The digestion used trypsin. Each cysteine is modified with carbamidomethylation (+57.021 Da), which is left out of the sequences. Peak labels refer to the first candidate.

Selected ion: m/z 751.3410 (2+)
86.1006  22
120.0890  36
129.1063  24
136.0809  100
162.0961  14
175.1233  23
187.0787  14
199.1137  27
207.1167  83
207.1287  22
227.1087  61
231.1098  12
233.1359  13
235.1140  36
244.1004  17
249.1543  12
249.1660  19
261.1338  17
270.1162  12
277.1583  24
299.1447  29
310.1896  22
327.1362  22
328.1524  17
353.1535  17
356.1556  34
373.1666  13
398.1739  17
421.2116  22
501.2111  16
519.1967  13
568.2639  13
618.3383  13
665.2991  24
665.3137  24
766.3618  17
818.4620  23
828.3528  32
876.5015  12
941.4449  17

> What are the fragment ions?
| m/z | ion |
|---|---|
| 568.26 | y4+ |
| 665.31 | y5+ +P |
| 828.35 | y6+ +Y |
| 941.44 | y7+ +I |
| 235.11 | b2+ +SF |
| 398.17 | b3+ +Y |
| 421.21 | y3-H2O+ |
| 207.12 | a2+ |

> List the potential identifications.
SFYYIYPEEYK (firm)

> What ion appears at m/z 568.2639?
That peak, m/z 568.2639, is y4+: the last 4 residues (EEYK), charge 1+.

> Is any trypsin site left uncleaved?
None were missed.

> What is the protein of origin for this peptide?
Penta-phosphate guanosine-3'-pyrophosphohydrolase (B0X69_05920, A0A4Y4WU36, Helicobacter pylori), residues 213 to 223; number of other genes with the same peptide: 36.